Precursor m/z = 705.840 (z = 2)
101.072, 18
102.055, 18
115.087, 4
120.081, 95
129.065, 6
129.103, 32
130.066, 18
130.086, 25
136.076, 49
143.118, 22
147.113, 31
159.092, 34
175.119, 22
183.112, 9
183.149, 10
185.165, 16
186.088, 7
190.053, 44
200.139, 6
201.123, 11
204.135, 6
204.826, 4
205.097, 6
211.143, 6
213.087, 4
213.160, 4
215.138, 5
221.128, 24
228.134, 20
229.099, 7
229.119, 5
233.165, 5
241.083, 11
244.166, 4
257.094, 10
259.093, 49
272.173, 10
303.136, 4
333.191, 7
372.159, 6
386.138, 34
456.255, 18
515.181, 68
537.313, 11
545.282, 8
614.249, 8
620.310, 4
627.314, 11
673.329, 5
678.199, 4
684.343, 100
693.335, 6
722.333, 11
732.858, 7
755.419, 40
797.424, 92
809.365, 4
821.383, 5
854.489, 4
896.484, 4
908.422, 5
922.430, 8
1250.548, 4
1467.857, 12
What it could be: {"C(pyrocam)IEEVLGGNPSPR": "75%"}
Measured neutral mass: 1409.665 Da
Matched peaks: 102.055 = immonium E | 175.119 = y1 | 228.134 = LGG internal | 229.099 = a2 | 257.094 = b2 | 272.173 = y2 | 386.138 = b3 | 456.255 = y4 | 515.181 = b4 | 614.249 = b5 | 627.314 = y6 | 684.343 = y7 | 797.424 = y8 | 896.484 = y9

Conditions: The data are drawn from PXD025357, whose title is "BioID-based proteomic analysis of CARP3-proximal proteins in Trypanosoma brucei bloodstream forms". The analysed material came from Trypanosoma brucei. The digestion used trypsin. The instrument used was Q Exactive. The peak lists were processed by MaxQuant, which moves fragments of known charge to their 1+ m/z.